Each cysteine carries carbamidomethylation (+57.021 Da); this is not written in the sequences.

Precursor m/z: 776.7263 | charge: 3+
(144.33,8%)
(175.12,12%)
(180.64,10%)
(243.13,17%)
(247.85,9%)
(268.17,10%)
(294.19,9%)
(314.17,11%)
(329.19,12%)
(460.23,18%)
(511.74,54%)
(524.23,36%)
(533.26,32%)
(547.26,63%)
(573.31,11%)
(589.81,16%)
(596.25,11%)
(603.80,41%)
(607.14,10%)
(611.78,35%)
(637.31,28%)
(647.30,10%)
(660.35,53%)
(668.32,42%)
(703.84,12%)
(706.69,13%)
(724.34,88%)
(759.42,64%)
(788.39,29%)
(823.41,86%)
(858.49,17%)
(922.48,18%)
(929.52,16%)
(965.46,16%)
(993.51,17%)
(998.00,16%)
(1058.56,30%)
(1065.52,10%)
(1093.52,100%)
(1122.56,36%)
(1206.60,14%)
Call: GQIGHCLGAAGAIEAVVSLMAM(ox)R, probability 65% or GQIGHCLGAAGAIEAVVSLM(ox)AMR, probability 35%
Positional isomers that this scan does not fully resolve.
Peaks accounted for (top candidate): b12 = 1093.52, y6 = 724.34, y7 = 823.41, y7-CH4SO = 759.42, b12++ = 547.26, b11++ = 511.74, y6-CH4SO = 660.35, b14++ = 668.32, b13++ = 603.80, y4 = 524.23, y10 = 1122.56, y10-CH4SO = 1058.56, y5 = 637.31, y4-CH4SO = 460.23, y8 = 922.48, y9 = 993.51, y8-CH4SO = 858.49, internal IE = 243.13, y9-CH4SO = 929.52, b10 = 965.46, b13 = 1206.60, y1 = 175.12, b15++ = 703.84, y3-CH4SO = 329.19, y5-CH4SO = 573.31, internal AIE = 314.17, a12 = 1065.52

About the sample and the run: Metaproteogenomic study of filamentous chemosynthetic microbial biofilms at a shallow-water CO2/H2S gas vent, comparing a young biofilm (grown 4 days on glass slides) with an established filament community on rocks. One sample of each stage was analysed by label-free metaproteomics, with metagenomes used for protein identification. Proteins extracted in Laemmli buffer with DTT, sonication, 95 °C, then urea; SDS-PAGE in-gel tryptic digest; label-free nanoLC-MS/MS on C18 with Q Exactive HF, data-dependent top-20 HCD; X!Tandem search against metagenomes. The sample: organism: microbial mat metagenome (Epsilon- and Gammaproteobacteria); material: filamentous microbial biofilm; setting: shallow-water marine gas vent, about 3 m depth; extract: total protein, Laemmli buffer and urea, in-gel trypsin digest; method: label-free nanoLC-MS/MS, C18, Q Exactive HF, data-dependent acquisition. Digestion protease: trypsin.